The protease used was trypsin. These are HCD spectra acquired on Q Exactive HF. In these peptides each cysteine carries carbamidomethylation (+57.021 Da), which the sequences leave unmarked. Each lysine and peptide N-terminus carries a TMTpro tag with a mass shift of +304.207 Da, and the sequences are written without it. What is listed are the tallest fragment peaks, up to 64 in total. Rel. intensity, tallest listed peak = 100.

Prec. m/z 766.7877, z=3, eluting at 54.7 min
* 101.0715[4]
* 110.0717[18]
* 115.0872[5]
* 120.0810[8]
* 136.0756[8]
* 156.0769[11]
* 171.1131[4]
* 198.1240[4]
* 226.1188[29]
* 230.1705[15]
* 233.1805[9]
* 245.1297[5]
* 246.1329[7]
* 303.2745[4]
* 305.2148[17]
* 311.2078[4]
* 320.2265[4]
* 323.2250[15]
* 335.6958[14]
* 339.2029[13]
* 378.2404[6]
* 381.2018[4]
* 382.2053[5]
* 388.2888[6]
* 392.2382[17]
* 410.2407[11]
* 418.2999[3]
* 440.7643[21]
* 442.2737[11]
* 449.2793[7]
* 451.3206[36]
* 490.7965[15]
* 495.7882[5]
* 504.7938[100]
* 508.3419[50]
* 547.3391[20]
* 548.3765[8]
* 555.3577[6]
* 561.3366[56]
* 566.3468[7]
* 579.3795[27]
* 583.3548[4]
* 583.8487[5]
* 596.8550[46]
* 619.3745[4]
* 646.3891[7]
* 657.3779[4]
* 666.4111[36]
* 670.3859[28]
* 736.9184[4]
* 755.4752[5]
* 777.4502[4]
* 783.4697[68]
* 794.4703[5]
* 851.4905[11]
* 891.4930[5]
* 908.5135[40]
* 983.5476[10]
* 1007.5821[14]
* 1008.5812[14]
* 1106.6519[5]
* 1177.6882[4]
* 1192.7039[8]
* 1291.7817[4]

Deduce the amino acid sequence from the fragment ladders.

The neutral mass calculated from the precursor m/z 766.7877 and charge 3+ is 2297.341 Da.

We read the y series from the C-terminus, starting from water plus a proton (19.018):
y1 451.3206: +432.3028 = K(+304.21)
y2 508.3419: +57.0213 = G
y3 579.3795: +71.0376 = A
y4 666.4111: +87.0316 = S
y5 794.4703: +128.0592 = Q
y6 851.4905: +57.0202 = G
y7 908.5135: +57.0230 = G
y8 1007.5821: +99.0686 = V
y9 1106.6519: +99.0698 = V
y10 1177.6882: +71.0363 = A
From the end of the y ladder to the whole peptide (MH+): 1120.66 = a gap (residues unknown)

Take a proton (1.007) as the start and read the b series from the N-terminus:
b1 442.2737: +441.2664 = H with the terminal +304.21
b2 555.3577: +113.0840 = L/I
b3 670.3859: +115.0282 = D
b4 783.4697: +113.0838 = L/I
b6 1008.5812: +225.1115 = tentatively P + Q, order unknown
b8 1192.7039: +184.1227 = tentatively A + L/I, order unknown
b9 1291.7817: +99.0778 = V

Joining the ladders at b 1008.5812 and y 1177.6882: 113.09 = L/I

That gives HLDL(225.1115 Da)LAVVGGQSAGK; these steps do not settle the rest. L stands for leucine or isoleucine, which have the same mass.

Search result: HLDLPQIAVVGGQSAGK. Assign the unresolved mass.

Gap 225.1115 -> PQ (225.111)
Total: 2297.335 Da calculated, 2297.341 Da from the precursor.

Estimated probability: 99%
Explained peaks: 451.3206 y1, 508.3419 y2, 579.3795 y3, 666.4111 y4, 794.4703 y5, 851.4905 y6, 908.5135 y7, 1007.5821 y8, 1106.6519 y9, 1177.6882 y10, 442.2737 b1, 555.3577 b2, 670.3859 b3, 335.6958 b3++, 783.4697 b4, 392.2382 b4++, 440.7643 b5++, 1008.5812 b6, 504.7938 b6++, 561.3366 b7++, 1192.7039 b8, 596.8550 b8++, 1291.7817 b9, 646.3891 b9++, 777.4502 y5-NH3, 891.4930 y7-NH3, 495.7882 b6-H2O++, 755.4752 a4, 171.1131 AV internal, 198.1240 PQ-CO internal, 226.1188 PQ internal, 339.2029 LPQ internal, 410.2407 PQIA internal, 101.0715 Imm-Q, 110.0717 Imm-H, 305.2148 cleaved tag